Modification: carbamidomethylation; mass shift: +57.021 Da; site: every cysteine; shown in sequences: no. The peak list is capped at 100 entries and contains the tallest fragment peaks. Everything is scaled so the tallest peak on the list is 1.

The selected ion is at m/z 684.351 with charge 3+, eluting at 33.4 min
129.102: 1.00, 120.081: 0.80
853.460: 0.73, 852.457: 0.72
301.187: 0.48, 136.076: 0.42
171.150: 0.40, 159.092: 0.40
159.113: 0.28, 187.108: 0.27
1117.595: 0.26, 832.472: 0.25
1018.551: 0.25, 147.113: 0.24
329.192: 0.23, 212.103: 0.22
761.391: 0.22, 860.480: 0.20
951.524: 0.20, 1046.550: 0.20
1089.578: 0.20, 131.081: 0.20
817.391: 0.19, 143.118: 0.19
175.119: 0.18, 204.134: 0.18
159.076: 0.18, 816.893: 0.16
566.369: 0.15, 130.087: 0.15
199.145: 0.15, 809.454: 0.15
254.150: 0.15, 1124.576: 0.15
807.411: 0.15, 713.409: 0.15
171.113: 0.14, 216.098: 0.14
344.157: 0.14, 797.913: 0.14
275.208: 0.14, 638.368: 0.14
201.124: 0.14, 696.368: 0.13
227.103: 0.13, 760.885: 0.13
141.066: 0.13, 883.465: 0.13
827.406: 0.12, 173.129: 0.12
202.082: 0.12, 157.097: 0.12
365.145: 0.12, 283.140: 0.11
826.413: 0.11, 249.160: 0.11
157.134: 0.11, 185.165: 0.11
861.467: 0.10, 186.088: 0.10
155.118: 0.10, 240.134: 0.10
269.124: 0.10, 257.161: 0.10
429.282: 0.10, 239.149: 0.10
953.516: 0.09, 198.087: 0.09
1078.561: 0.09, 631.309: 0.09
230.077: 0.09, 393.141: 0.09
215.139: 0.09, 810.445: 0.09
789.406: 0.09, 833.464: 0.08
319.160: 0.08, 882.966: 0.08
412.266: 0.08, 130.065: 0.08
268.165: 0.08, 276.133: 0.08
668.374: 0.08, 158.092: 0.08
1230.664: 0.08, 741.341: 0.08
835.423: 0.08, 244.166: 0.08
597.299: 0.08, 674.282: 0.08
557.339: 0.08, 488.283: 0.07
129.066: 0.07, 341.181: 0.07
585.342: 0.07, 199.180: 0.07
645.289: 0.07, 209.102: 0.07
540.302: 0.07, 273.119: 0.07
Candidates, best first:
* ASQGIS(fo)NYLAWFQQKPGK (0.60)
Ion assignments: y1 +K = 147.113 | y2 +G = 204.134 | y3 +P = 301.187 | y4 +K = 429.282 | y5 +Q = 557.339 | y7 +FQ = 832.472 | y8 +W = 1018.551 | y9 +A = 1089.578 | y13^2+ = 797.913 | y15^2+ +GI = 882.966 | b2 +AS = 159.076 | b4 +QG = 344.157 | y1-H2O = 129.102 | y1-NH3 = 130.087 | y2-NH3 = 187.108 | y6-NH3 = 668.374 | b2-H2O = 141.066 | b3-H2O = 269.124 | a2 = 131.081 | internal SQG = 273.119 | internal S(fo)NY = 393.141 | immonium F = 120.081 | immonium Y = 136.076 | immonium W = 159.092 | y15^2+ M+1 = 883.465

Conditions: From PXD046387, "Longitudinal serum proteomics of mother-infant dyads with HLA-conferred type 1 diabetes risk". Source species: Homo sapiens. Sample details: material: cord blood serum; clinical group: HLA-conferred type 1 diabetes risk; time: birth. Enzyme used for proteolysis: trypsin. The fragmentation method was HCD, and the measurements were made on Q Exactive HF.